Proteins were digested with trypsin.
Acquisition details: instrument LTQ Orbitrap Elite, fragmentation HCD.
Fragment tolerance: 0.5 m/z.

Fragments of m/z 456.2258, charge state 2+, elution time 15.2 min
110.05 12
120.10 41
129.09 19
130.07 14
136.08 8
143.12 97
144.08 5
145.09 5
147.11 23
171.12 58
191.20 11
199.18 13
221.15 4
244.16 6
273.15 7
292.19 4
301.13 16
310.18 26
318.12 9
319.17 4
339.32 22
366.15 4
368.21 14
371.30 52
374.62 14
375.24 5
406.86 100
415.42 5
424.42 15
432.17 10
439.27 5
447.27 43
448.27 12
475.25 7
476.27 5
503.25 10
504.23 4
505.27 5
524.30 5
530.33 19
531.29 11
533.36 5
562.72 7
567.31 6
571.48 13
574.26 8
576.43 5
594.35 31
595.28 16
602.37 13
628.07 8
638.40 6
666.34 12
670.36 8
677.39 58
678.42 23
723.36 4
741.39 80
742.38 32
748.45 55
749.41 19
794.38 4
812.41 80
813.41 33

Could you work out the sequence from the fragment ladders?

In neutral form, the 2+ precursor at m/z 456.2258 has a mass of 910.437 Da.

y ladder, starting at 19.018 for water plus a proton, read from the C-terminus:
y1 147.11: +128.09 = K/Q
y2 310.18: +163.07 = Y
y4 594.35: +284.17 = a gap that may be F + H, or H + M(+15.99), or K/Q + R (this step gives no order)
y5 741.39: +147.04 = F
y6 812.41: +71.02 = A
Difference between MH+ and the last y ion: 99.03 = V

Start at 1.007 (a proton) and follow the b series from the N-terminus:
b2 171.12: +170.11 = a gap that may be A + V, or G + L/I (this step gives no order)
b3 318.12: +147.00 = F
b5 602.37: +284.25 = a gap that may be F + H, or H + M(+15.99), or K/Q + R (this step gives no order)
MH+ minus water minus the last b ion: 291.06 = a gap that may be K/Q + Y (this step gives no order)

Result: VAF<284.25>Y(K/Q), incomplete where a mass is shown.

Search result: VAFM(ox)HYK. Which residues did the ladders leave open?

- M(ox)H: calculated 284.094, observed 284.25
Peptide mass: 910.437 Da (calculated).

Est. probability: 99%
Fragment ions: 110.05 [imm. H], 120.10 [imm. F], 129.09 [y1-H2O], 136.08 [imm. Y], 143.12 [a2], 147.11 [y1], 171.12 [b2], 292.19 [y2-H2O], 310.18 [y2], 318.12 [b3], 371.30 [y5++], 406.86 [y6++], 574.26 [a5], 594.35 [y4], 595.28 [y4 isotope], 602.37 [b5], 723.36 [y5-H2O], 741.39 [y5], 742.38 [y5 isotope], 794.38 [y6-H2O], 812.41 [y6], 813.41 [y6 isotope]